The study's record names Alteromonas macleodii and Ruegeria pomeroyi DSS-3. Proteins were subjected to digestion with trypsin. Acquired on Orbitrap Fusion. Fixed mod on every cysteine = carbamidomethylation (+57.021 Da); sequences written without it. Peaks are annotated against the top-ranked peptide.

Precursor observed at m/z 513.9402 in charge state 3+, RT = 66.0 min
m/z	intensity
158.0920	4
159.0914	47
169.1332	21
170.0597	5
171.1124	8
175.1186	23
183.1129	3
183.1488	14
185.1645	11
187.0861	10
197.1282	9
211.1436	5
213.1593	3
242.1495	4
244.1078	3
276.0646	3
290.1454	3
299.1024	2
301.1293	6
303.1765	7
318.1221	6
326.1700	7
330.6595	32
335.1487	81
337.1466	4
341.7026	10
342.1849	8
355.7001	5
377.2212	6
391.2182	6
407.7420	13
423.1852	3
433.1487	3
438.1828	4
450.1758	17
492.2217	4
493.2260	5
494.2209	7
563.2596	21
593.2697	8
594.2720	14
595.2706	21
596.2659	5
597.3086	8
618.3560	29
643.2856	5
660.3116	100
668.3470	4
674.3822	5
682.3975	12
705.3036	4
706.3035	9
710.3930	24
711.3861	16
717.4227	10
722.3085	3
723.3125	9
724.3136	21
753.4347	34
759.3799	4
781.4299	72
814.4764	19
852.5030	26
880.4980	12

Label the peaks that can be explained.
158.0920 [a2], 169.1332 [internal-VP-CO], 171.1124 [internal-GL], 175.1186 [y1], 183.1488 [internal-PL-CO], 197.1282 [internal-VP], 211.1436 [internal-PL], 242.1495 [internal-GLA], 276.0646 [internal-DC], 318.1221 [y2-NH3], 326.1700 [internal-PLD], 330.6595 [y5²⁺], 335.1487 [y2], 342.1849 [b3], 355.7001 [b7²⁺], 391.2182 [b8²⁺], 433.1487 [y3-NH3], 450.1758 [y3], 563.2596 [y4], 597.3086 [b6], 643.2856 [y5-NH3], 660.3116 [y5], 682.3975 [a7], 710.3930 [b7], 753.4347 [a8], 759.3799 [y6], 781.4299 [b8], 852.5030 [a9], 880.4980 [b9]

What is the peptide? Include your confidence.
ANRPTGLAVPLDCR
Confidence: 99%

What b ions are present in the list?
b3, b6, b7, b8 and b9.

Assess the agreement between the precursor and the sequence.
The calculated m/z equals 513.9402; accordingly, the error equals 0.0 ppm.